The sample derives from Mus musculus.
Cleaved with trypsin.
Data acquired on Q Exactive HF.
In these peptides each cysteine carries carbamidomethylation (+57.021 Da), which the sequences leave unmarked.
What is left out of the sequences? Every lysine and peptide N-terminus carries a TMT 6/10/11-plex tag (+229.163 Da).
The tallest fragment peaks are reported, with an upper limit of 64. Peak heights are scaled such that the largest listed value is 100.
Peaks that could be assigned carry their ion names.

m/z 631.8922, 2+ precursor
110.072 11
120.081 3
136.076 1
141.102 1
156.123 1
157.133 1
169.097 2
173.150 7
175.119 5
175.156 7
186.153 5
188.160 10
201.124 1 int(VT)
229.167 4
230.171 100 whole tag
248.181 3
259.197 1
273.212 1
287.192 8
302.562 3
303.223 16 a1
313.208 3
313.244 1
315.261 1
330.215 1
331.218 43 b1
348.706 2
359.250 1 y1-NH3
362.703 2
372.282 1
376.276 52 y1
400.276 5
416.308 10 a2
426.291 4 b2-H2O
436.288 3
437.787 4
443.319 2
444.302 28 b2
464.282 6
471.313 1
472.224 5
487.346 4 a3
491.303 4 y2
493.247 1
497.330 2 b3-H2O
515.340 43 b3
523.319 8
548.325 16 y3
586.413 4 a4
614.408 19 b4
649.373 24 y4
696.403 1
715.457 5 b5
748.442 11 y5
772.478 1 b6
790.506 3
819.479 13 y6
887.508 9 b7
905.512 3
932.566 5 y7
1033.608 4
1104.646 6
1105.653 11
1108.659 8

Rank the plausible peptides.
TIAVTGDK, probability 99%